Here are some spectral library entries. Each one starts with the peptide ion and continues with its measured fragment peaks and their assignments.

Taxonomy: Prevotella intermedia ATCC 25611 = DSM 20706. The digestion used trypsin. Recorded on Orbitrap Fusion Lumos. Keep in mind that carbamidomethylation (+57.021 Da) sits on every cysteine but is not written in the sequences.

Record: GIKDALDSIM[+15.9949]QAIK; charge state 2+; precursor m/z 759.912
[120.080 109];
[129.102 942] [y(1)-H2O];
[130.086 92] [y(1)-NH3];
[136.075 52];
[141.102 391];
[143.117 158] [a(2)];
[147.112 238] [y(1)];
[169.097 570];
[171.112 110] [b(2)];
[175.118 122];
[186.087 121];
[197.128 73];
[199.107 145];
[212.102 71];
[215.139 47];
[226.118 60];
[229.119 44];
[234.124 201];
[242.186 47] [y(2)-H2O];
[244.092 57];
[244.129 75];
[248.160 155];
[255.145 83];
[260.196 100] [y(2)];
[262.118 143];
[283.140 999];
[297.156 48];
[300.155 121] [DAL internal];
[315.167 91] [KDA internal];
[327.203 119];
[331.234 67] [y(3)];
[333.156 118];
[343.162 55];
[345.213 744];
[358.175 46];
[369.178 44];
[375.203 53];
[376.187 85];
[385.186 46];
[396.225 98] [b(4)-H2O];
[397.207 64] [b(4)-NH3];
[402.214 417];
[413.182 129];
[414.235 178] [b(4)];
[428.251 61] [IKDA internal];
[430.208 297];
[442.230 60];
[459.256 170];
[460.220 49] [IM[+15.9949]QA internal];
[483.220 82];
[485.273 149] [b(5)];
[490.230 78];
[498.272 120];
[511.252 66];
[515.297 140];
[526.265 55];
[542.331 54] [y(5)-CH4SO];
[543.287 93];
[546.289 68];
[598.357 92] [b(6)];
[606.329 108] [y(5)];
[612.261 93];
[612.313 53];
[615.299 46];
[630.394 103];
[631.269 50];
[633.324 46];
[641.295 64];
[642.862 208] [y(12)-CH4SO^2];
[658.320 197];
[666.352 67] [y(12)-NH3^2];
[674.862 254] [y(12)^2];
[690.343 186];
[713.383 59] [b(7)];
[715.412 47];
[719.420 45] [y(6)];
[727.913 120] [precursor-CH4SO^2];
[730.339 71];
[741.424 148];
[742.441 126];
[743.394 59];
[747.364 735];
[806.445 176] [y(7)];
[857.472 195] [y(8)-CH4SO];
[860.448 377];
[921.472 248] [y(8)];
[957.463 48];
[970.556 146] [y(9)-CH4SO];
[975.475 534];
[1034.556 190] [y(9)];
[1041.595 115] [y(10)-CH4SO];
[1070.577 48];
[1088.559 333] [y(10)-NH3];
[1105.594 135] [y(10)];
[1156.622 255] [y(11)-CH4SO];
[1220.622 301] [y(11)];
[1235.624 118];
[1349.678 128];
[1420.709 44];
[1421.715 50]
Match confidence: 99%

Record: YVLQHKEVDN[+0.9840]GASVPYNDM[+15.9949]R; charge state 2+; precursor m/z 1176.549
[110.071 234] [Imm-H];
[111.417 30];
[116.693 41];
[116.912 31];
[121.655 50];
[128.688 40];
[129.102 160];
[136.075 136] [Imm-Y];
[148.107 43];
[156.037 46];
[156.616 49];
[175.119 159] [y(1)];
[178.247 92];
[229.622 59];
[235.144 226] [a(2)];
[248.150 85];
[258.156 588] [y(2)-CH4SO];
[263.139 416] [b(2)];
[266.161 351];
[322.154 395] [y(2)];
[327.181 77];
[376.223 124] [b(3)];
[379.207 77] [LQH internal];
[391.203 62];
[393.251 71];
[395.205 83] [HKE internal];
[450.219 210];
[468.256 79];
[469.086 56];
[494.272 70] [HKEV internal];
[504.285 85] [b(4)];
[507.305 70] [LQHK internal];
[550.770 64];
[563.301 93];
[596.308 108];
[613.346 160] [a(5)];
[614.331 89];
[641.342 281] [b(5)];
[642.334 92];
[646.138 58];
[730.321 108];
[735.413 80];
[747.343 782] [y(6)-CH4SO];
[769.437 262] [b(6)];
[770.428 180];
[778.398 155];
[794.314 107] [y(6)-NH3];
[811.342 441] [y(6)];
[846.409 111] [y(7)-CH4SO];
[880.467 130] [b(7)-H2O];
[892.917 169] [y(16)-CH4SO^2];
[898.476 172] [b(7)];
[899.470 229];
[924.916 98] [y(16)^2];
[933.445 151] [y(8)-CH4SO];
[948.934 103];
[950.446 189];
[997.543 145] [b(8)];
[1004.487 67] [y(9)-CH4SO];
[1013.490 72];
[1061.501 999] [y(10)-CH4SO];
[1080.520 65];
[1112.574 287] [b(9)];
[1125.502 443] [y(10)];
[1130.535 95];
[1136.043 192];
[1144.551 660] [precursor-CH4SO^2];
[1158.602 185];
[1159.589 102];
[1168.576 106];
[1227.603 271] [b(10)];
[1240.533 281] [y(11)];
[1291.560 219] [y(12)-CH4SO];
[1355.670 83] [b(12)];
[1389.641 92];
[1390.623 293] [y(13)-CH4SO];
[1442.681 71] [b(13)];
[1518.688 187];
[1519.672 441] [y(14)-CH4SO];
[1524.745 99] [b(14)-NH3];
[1541.760 162] [b(14)];
[1542.764 176] [b(14) iso1];
[1583.665 186] [y(14)];
[1647.764 245] [y(15)-CH4SO];
[1785.824 146];
[1858.319 76]
Match confidence: 99%

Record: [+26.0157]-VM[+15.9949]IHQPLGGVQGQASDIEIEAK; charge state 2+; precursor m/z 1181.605
[110.071 357] [Imm-H];
[129.102 214] [y(1)-H2O];
[130.085 91] [y(1)-NH3];
[147.112 232] [y(1)];
[155.092 100];
[166.086 117];
[181.133 94];
[200.138 66] [y(2)-H2O];
[209.128 138] [b(2)-CH4SO];
[215.138 82] [IE-CO internal];
[218.149 449] [y(2)];
[223.154 83] [IH-CO internal];
[230.084 83];
[243.133 166] [IE internal];
[251.150 72] [IH internal];
[266.124 426] [HQ internal];
[273.126 579] [b(2)];
[314.145 58] [QGQ internal];
[329.181 306] [y(3)-H2O];
[333.188 60];
[347.192 311] [y(3)];
[372.175 85] [EIE internal];
[379.208 157] [IHQ internal];
[386.210 396] [b(3)];
[424.254 61] [PLGGV internal];
[431.277 138];
[436.219 70];
[445.192 97] [SDIE internal];
[459.185 69];
[459.271 393] [b(4)-CH4SO];
[460.276 490] [y(4)];
[476.297 272];
[495.274 386] [a(4)];
[516.232 74];
[523.269 699] [b(4)];
[535.287 90];
[540.296 549];
[552.313 97] [PLGGVQ internal];
[571.306 64] [y(5)-H2O];
[587.242 90];
[587.330 788] [b(5)-CH4SO];
[589.320 339] [y(5)];
[623.333 171] [a(5)];
[633.320 70] [b(5)-H2O];
[638.845 97];
[651.328 999] [b(5)];
[683.299 77];
[694.358 89] [b(13)^2];
[702.403 314] [y(6)];
[720.367 59];
[729.880 113] [b(14)^2];
[730.380 148] [b(14)^2 iso1];
[737.393 106];
[797.465 91] [b(7)-CH4SO];
[798.910 58] [y(16)-H2O^2];
[808.430 82];
[817.430 135] [y(7)];
[830.908 84] [b(16)^2];
[861.464 260] [b(7)];
[904.462 212] [y(8)];
[911.496 60];
[911.971 59];
[918.484 80] [b(8)];
[975.502 309] [b(9)];
[989.507 105];
[1010.487 172];
[1010.582 96] [b(10)-CH4SO];
[1074.575 300] [b(10)];
[1123.570 66];
[1124.576 73];
[1137.558 58];
[1138.632 126] [b(11)-CH4SO];
[1141.096 91];
[1149.606 227] [precursor-CH4SO^2];
[1150.109 367] [precursor-CH4SO^2 iso1];
[1160.579 263] [y(11)];
[1202.634 233] [b(11)];
[1252.619 146];
[1259.655 67] [b(12)];
[1271.616 107] [y(12)-NH3];
[1289.639 68];
[1323.719 97] [b(13)-CH4SO];
[1365.699 67];
[1387.713 152] [b(13)];
[1394.758 61] [b(14)-CH4SO];
[1444.725 99] [y(14)];
[1458.746 69] [b(14)];
[1459.752 85] [b(14) iso1];
[1494.744 69];
[1501.746 202] [y(15)];
[1502.750 204] [y(15) iso1];
[1596.814 138] [y(16)-H2O];
[1614.838 60] [y(16)];
[1660.809 107] [b(16)];
[1693.865 72] [y(17)-H2O];
[1694.871 128] [y(17)-NH3];
[1711.885 885] [y(17)];
[1822.921 163] [y(18)-NH3];
[1839.942 124] [y(18)];
[1902.931 68] [b(18)]
Match confidence: 90%